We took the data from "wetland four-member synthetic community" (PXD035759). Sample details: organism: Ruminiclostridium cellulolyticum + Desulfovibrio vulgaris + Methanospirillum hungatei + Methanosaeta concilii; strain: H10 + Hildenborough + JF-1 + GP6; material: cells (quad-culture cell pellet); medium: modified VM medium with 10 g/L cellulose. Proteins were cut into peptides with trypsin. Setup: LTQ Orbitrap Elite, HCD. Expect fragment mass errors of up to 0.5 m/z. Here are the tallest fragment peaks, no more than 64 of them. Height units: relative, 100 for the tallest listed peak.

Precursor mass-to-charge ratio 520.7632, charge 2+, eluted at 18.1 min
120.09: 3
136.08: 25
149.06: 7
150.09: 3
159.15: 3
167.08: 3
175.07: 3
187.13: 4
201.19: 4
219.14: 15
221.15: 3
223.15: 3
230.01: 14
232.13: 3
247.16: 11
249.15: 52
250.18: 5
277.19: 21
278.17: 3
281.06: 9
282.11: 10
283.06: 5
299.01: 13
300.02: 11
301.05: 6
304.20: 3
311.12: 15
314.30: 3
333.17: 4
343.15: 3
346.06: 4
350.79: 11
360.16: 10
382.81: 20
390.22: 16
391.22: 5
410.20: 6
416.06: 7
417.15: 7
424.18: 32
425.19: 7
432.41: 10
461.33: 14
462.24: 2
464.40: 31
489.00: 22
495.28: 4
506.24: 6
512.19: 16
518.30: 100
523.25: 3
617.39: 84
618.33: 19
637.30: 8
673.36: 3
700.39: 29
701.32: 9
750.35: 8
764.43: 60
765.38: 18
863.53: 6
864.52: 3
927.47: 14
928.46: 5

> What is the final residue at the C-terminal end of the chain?
R (arginine).

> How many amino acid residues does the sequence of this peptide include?
Number of residues: 10.

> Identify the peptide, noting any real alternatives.
IYM(ox)VGAGTGR (confidence 99%)

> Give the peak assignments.
Y immonium at 136.08 | y1 at 175.07 | y2 at 232.13 | a2 at 249.15 | b2 at 277.19 | y3 at 333.17 | y8^2 at 382.81 | y4 at 390.22 | y4+i at 391.22 | b3 at 424.18 | b3+i at 425.19 | y5 at 461.33 | y5+i at 462.24 | y9^2 at 464.40 | a4 at 495.28 | y6 at 518.30 | b4 at 523.25 | y7 at 617.39 | y7+i at 618.33 | y8 at 764.43 | y8+i at 765.38 | y9 at 927.47 | y9+i at 928.46

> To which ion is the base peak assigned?
m/z 518.30 is due to y6, that is, the last 6 residues (GAGTGR), charge 1+.

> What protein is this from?
Kelch repeat protein (Ccel_0108, B8I4E2, Ruminiclostridium cellulolyticum), residues 290 to 299.

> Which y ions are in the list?
y1, y2, y3, y4, y5, y6, y7, y8 and y9.